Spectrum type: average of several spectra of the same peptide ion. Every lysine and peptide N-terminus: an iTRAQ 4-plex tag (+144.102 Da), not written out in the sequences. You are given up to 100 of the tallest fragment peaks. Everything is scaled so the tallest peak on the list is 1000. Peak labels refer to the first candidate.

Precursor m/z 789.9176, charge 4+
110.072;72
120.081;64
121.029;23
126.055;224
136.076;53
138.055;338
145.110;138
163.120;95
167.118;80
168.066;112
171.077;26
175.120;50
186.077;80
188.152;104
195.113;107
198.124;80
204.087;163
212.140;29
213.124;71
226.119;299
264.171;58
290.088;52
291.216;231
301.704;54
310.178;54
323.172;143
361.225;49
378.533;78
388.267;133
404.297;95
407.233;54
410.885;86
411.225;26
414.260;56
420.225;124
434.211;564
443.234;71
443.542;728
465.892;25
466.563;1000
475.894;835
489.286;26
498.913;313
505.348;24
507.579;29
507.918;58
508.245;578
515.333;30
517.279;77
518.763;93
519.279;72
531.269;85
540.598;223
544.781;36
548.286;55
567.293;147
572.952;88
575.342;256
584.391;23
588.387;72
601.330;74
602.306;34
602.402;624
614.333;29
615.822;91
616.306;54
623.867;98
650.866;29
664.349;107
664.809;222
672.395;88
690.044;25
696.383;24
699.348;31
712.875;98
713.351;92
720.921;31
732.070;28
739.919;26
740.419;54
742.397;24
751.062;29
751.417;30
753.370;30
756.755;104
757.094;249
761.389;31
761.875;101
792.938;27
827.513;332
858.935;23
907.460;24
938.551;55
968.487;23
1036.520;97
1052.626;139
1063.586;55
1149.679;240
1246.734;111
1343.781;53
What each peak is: 475.894 [b11^3]; 443.542 [b10^3]; 602.402 [y4]; 508.245 [b12^3]; 827.513 [y6]; 226.119 [internal PQ]; 575.342 [y9^2]; 1149.679 [y9]; 291.216 [y1]; 540.598 [b13^3]; 664.809 [b10^2]; 567.293 [b9-H3PO4^2]; 323.172 [b7^3]; 1052.626 [y8]; 145.110 [whole tag]; 420.225 [internal PPPQ]; 1246.734 [y10]; 664.349 [b11-H3PO4^2]; 195.113 [internal PP]; 761.875 [b12^2]; 623.867 [y10^2]; 712.875 [b12-H3PO4^2]; 1036.520 [b8-H3PO4]; 404.297 [y2]; 518.763 [b8-H3PO4^2]; 615.822 [b10-H3PO4^2]; 672.395 [y11^2]; 572.952 [b14^3]; 198.124 [internal PQ-CO]; 167.118 [internal PP-CO]; 517.279 [internal PPPPQ]; 110.072 [imm H]; 414.260 [y6^2]; 548.286 [internal PPQPQ]; 938.551 [y7-NH3]; 301.704 [y4^2]; 1343.781 [y11]; 720.921 [y12^2]; 614.333 [internal PPPPPQ]; 696.383 [b5]; 505.348 [y3]; 584.391 [y4-H2O]
Peptide candidates:
#1 VISHDRDS(+79.97)PPPPPPPPPPPQPQPTLK: fairly high
Modified residues: phosphorylation on S8
Share of listed intensity explained: 57%
Taxon: Mus musculus
Order taken from the database: V1-D5, R6-D7, S8-P10, P19-Q20, P21-Q22

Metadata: The material is from Mus musculus. Fragmentation type: HCD.